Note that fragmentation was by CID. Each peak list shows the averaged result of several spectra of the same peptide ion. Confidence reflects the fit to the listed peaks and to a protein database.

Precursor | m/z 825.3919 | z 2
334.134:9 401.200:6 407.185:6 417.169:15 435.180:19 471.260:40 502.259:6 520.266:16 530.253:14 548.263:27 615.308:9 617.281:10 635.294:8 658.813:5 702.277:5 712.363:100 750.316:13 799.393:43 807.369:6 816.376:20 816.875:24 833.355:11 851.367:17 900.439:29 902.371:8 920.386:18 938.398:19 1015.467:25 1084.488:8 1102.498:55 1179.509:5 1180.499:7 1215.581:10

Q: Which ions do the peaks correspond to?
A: y4 at 471.260 | y6 at 615.308 | y7 at 712.363 | y8 at 799.393 | y9 at 900.439 | y10 at 1015.467 | y11 at 1102.498 | y12 at 1215.581 | y13(2+) at 658.813 | b3 at 334.134 | b4 at 435.180 | b5 at 548.263 | b6 at 635.294 | b7 at 750.316 | b8 at 851.367 | b9 at 938.398 | b12 at 1179.509 | y11-18 at 1084.488 | b4-18 at 417.169 | b5-18 at 530.253 | b6-18 at 617.281 | b8-18 at 833.355 | b9-18 at 920.386 | a4 at 407.185 | a5 at 520.266 | p-18(2+) at 816.376 | p-17(2+) at 816.875 | int ADTL at 401.200 | b12 isotope at 1180.499

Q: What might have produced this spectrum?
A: FADTLSDTSPGSPAQR (very high)

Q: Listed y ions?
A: y4, y6, y7, y8, y9, y10, y11, y12 and y13.

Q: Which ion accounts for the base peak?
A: Ion y7 is the peak at m/z 712.363: the last 7 residues (PGSPAQR), charge 1+.

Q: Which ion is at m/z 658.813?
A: That peak, m/z 658.813, is y13(2+): the last 13 residues (TLSDTSPGSPAQR), charge 2+.

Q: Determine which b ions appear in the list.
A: b3, b4, b5, b6, b7, b8, b9 and b12.